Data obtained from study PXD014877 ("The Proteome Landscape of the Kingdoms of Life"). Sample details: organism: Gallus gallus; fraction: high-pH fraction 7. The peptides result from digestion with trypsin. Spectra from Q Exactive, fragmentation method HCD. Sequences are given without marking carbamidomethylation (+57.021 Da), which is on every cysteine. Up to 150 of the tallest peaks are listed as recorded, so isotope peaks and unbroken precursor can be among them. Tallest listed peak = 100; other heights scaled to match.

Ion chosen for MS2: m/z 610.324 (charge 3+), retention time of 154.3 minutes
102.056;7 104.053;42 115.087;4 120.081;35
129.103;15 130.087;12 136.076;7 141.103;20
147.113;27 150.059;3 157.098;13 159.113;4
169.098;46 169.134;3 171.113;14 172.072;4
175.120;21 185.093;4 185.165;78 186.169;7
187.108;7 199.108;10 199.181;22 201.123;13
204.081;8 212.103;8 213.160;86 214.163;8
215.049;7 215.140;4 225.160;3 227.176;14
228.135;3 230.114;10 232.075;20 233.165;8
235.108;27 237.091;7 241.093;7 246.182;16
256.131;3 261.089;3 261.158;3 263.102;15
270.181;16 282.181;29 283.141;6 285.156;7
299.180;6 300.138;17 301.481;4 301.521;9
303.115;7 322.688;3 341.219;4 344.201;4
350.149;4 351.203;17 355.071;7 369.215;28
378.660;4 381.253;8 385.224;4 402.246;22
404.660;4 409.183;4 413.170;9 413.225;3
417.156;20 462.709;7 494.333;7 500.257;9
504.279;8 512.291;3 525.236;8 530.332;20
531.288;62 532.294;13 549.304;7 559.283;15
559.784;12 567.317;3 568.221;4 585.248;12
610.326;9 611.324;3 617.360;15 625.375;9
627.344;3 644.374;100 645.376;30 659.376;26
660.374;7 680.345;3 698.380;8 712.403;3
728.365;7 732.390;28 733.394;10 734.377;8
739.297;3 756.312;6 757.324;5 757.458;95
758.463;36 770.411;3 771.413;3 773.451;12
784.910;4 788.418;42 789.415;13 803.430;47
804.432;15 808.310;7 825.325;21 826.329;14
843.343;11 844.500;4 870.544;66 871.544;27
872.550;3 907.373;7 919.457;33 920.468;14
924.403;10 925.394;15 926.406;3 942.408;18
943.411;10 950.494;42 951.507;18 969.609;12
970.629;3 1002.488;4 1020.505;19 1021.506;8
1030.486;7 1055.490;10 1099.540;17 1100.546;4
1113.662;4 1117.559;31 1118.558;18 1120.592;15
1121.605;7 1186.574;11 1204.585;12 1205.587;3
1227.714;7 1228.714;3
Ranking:
* VLMPALSPTMEEGNIVK [99%]
Molecular formula: C80H137N19O25S2
Backbone bonds with an ion: 12 of 16
Neutral mass: 1827.950 Da
Labelled peaks: 213.160 = b(2), 185.165 = a(2), 788.418 = y(7), 104.053 = M immonium, 919.457 = y(8), 1117.559 = y(10), 282.181 = int(PAL), 369.215 = int(PALS), 147.113 = y(1), 659.376 = y(6), 530.332 = y(5), 1020.505 = y(9), 1118.558 = y(10) M+1, 1099.540 = y(10)-H2O, 300.138 = int(MPA), 246.182 = y(2), 559.283 = y(10)^2+, 129.103 = y(1)-H2O, 920.468 = y(8) M+1, 789.415 = y(7) M+1, 1204.585 = y(11), 559.784 = y(10)^2+ M+1, 130.087 = y(1)-NH3, 1186.574 = y(11)-H2O, 625.375 = b(6), 610.326 = precursor^3+, 214.163 = b(2) M+1, 734.377 = y(14)-H2O^2+, 1021.506 = y(9) M+1, 186.169 = a(2) M+1, 102.056 = E immonium, 285.156 = int(GNI), 660.374 = y(6) M+1, 1100.546 = y(10)-H2O M+1, 1002.488 = y(9)-H2O, 344.201 = b(3), 512.291 = b(5), 770.411 = y(7)-H2O, 1205.587 = y(11) M+1, 567.317 = int(PALSPT), 712.403 = b(7), 413.225 = int(LMPA), 771.413 = y(7)-H2O M+1
Another precursor seems to contribute: VGLFADIEISR [z=2] - 157.098 = b(2), 175.120 = y(1), 270.181 = b(3), 504.279 = y(4), 617.360 = y(5), 732.390 = y(6), 803.430 = y(7), 950.494 = y(8)